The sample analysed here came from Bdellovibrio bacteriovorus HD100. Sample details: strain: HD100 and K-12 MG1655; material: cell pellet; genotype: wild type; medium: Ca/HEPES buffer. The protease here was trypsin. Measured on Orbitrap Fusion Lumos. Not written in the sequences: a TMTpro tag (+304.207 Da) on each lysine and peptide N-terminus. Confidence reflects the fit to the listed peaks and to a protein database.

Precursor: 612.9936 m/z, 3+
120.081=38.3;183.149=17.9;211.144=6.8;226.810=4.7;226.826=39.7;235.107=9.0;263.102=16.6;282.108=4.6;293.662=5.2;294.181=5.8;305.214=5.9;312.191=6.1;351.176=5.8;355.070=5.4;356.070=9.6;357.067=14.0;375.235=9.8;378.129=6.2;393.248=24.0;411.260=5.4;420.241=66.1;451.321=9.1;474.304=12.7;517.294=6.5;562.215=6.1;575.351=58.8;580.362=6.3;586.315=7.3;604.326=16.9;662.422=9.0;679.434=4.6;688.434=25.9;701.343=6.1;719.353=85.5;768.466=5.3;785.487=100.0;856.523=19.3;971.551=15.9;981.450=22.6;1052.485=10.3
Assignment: DPSDFDAPITVLSR (very high, 99%)
Modifications: only the fixed ones | Chemical formula: C75[13C]7H130N18[15N]2O27 | Calculated monoisotopic mass: 1835.9590 Da | Precursor mass error: -0.0 ppm | Matched intensity: 84% | Order not shown by the fragments: L12-R14
Annotation: 785.487 = y7 | 719.353 = b4 | 420.241 = b1 | 575.351 = y5 | 120.081 = imm. F | 688.434 = y6 | 393.248 = y7^2+ | 981.450 = b6 | 856.523 = y8 | 183.149 = internal PI-CO | 604.326 = b3 | 263.102 = internal DF | 971.551 = y9 | 474.304 = y4 | 1052.485 = b7 | 375.235 = y3 | 235.107 = internal DF-CO | 586.315 = b3-H2O | 211.144 = internal PI | 517.294 = b2 | 378.129 = internal DFD | 312.191 = internal PIT | 701.343 = b4-H2O | 562.215 = internal PSDFD | 305.214 = whole tag | 294.181 = internal PIT-H2O | 411.260 = internal PITV | 768.466 = y7-NH3